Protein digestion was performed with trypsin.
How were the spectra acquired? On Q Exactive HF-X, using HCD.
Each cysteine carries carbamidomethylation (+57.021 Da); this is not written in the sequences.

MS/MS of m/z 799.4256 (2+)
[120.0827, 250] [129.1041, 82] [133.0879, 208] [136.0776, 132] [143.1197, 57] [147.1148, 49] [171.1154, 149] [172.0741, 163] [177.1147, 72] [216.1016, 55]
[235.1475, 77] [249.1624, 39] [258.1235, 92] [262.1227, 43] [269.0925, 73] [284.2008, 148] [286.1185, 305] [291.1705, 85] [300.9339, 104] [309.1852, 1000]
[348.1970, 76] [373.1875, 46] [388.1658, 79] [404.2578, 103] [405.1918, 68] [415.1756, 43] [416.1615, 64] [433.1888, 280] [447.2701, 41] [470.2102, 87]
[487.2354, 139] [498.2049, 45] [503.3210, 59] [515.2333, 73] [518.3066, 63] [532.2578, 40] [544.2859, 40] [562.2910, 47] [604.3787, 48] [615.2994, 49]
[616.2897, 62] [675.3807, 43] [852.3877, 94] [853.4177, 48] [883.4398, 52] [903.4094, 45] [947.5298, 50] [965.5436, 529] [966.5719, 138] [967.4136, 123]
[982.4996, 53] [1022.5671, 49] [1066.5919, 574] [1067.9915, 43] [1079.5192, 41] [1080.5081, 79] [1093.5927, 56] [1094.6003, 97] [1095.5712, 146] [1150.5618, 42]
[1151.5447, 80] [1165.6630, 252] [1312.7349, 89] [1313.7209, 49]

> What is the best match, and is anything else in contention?
NGNFVTPTYTVIGSK (very strong)

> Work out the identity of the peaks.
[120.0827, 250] [imm(F)] [129.1041, 82] [y1-18] [133.0879, 208] [unknown] [136.0776, 132] [imm(Y)] [143.1197, 57] [IG-28 internal] [147.1148, 49] [y1] [171.1154, 149] [IG internal] [172.0741, 163] [b2] [177.1147, 72] [unknown] [216.1016, 55] [unknown]
[235.1475, 77] [unknown] [249.1624, 39] [unknown] [258.1235, 92] [a3] [262.1227, 43] [NF internal] [269.0925, 73] [b3-17] [284.2008, 148] [unknown] [286.1185, 305] [b3] [291.1705, 85] [y3] [300.9339, 104] [unknown] [309.1852, 1000] [unknown]
[348.1970, 76] [FVT internal] [373.1875, 46] [unknown] [388.1658, 79] [unknown] [404.2578, 103] [y4] [405.1918, 68] [a4] [415.1756, 43] [b4-18] [416.1615, 64] [b4-17] [433.1888, 280] [b4] [447.2701, 41] [unknown] [470.2102, 87] [unknown]
[487.2354, 139] [unknown] [498.2049, 45] [unknown] [503.3210, 59] [y5] [515.2333, 73] [b5-17] [518.3066, 63] [unknown] [532.2578, 40] [b5] [544.2859, 40] [unknown] [562.2910, 47] [PTYTV internal] [604.3787, 48] [y6] [615.2994, 49] [b6-18]
[616.2897, 62] [unknown] [675.3807, 43] [PTYTVI internal] [852.3877, 94] [unknown] [853.4177, 48] [unknown] [883.4398, 52] [unknown] [903.4094, 45] [unknown] [947.5298, 50] [y9-18] [965.5436, 529] [y9] [966.5719, 138] [unknown] [967.4136, 123] [unknown]
[982.4996, 53] [unknown] [1022.5671, 49] [unknown] [1066.5919, 574] [y10] [1067.9915, 43] [unknown] [1079.5192, 41] [unknown] [1080.5081, 79] [unknown] [1093.5927, 56] [unknown] [1094.6003, 97] [unknown] [1095.5712, 146] [unknown] [1150.5618, 42] [unknown]
[1151.5447, 80] [unknown] [1165.6630, 252] [y11] [1312.7349, 89] [y12] [1313.7209, 49] [unknown]